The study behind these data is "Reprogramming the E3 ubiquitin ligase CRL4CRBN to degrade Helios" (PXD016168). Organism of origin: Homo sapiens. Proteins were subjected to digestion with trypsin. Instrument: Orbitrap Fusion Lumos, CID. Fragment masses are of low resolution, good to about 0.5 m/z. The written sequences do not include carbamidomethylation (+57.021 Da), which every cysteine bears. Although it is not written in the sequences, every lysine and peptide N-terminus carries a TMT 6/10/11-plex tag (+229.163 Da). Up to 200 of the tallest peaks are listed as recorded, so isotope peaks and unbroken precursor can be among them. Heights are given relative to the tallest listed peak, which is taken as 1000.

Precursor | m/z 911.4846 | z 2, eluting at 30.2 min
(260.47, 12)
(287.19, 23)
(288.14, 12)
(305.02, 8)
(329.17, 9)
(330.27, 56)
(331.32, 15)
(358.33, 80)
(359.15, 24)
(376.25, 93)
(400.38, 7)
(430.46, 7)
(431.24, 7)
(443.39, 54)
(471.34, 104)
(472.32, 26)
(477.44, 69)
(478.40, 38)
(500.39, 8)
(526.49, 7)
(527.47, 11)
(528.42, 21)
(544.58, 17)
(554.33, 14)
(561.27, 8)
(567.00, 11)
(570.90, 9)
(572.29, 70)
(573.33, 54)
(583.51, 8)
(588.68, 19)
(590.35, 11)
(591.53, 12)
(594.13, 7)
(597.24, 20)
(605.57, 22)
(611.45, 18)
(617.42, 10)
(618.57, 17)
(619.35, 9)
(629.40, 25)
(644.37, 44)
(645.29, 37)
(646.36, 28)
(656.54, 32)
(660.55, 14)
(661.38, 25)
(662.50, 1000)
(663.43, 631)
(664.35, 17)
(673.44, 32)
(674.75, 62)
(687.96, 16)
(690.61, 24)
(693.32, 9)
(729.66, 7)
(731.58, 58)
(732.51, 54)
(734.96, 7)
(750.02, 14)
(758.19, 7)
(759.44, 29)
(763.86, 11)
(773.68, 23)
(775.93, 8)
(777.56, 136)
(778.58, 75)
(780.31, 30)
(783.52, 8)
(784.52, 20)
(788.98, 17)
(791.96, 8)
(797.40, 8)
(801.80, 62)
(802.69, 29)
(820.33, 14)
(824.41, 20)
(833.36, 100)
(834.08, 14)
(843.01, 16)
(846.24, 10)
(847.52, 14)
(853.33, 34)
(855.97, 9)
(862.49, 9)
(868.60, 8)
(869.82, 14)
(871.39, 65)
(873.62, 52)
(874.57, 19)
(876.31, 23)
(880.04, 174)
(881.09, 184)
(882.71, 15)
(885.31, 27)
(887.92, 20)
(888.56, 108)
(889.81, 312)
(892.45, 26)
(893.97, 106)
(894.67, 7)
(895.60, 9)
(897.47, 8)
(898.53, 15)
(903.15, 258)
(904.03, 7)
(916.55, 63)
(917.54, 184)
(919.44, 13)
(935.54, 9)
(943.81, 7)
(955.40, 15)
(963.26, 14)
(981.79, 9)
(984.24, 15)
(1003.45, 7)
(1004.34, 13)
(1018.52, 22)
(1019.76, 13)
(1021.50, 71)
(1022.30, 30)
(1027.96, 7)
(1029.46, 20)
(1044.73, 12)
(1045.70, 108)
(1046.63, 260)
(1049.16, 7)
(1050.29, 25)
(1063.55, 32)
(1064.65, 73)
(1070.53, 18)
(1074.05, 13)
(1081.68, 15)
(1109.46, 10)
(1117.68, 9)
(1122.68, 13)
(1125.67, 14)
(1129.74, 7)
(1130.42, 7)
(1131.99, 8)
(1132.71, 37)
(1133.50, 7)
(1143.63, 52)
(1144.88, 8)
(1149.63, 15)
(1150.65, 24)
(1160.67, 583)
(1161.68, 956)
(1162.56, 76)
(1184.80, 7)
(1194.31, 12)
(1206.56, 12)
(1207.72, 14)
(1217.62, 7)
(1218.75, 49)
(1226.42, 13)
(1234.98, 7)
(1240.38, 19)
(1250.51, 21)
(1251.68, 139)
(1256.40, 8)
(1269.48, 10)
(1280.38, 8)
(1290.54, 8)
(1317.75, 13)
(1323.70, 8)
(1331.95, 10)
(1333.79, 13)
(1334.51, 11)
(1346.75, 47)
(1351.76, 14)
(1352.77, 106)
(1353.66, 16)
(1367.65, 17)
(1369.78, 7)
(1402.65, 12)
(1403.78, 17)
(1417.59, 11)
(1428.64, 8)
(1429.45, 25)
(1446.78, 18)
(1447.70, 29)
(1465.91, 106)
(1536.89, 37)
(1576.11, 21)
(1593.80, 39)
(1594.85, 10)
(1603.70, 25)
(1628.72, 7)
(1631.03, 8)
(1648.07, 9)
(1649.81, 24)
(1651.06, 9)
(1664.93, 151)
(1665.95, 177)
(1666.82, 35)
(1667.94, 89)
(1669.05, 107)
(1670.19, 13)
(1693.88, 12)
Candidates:
* GALTTQDEN(+0.98)GQTK: 0.99
Theoretical neutral mass: 1820.9522 Da; Share of listed intensity explained: 28%; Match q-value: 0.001; Protein match: A-kinase anchor protein 8-like (AKAP8L, Q9ULX6); Residues: 350-362; Species: Homo sapiens; Order not fixed by the main ion series: A2-L3
Fragment assignments: 287.19 b_1, 330.27 a_2, 376.25 y_1, 443.39 a_3, 471.34 b_3, 472.32 b_3 13C, 477.44 y_2, 605.57 y_3, 662.50 y_4, 673.44 b_5, 777.56 y_5, 778.58 y_5 13C, 784.52 b_6-NH3, 888.56 y_6-H2O or a_7, 916.55 b_7, 1021.50 y_7, 1045.70 b_8, 1143.63 b_9-NH3, 1160.67 b_9, 1447.70 y_11-NH3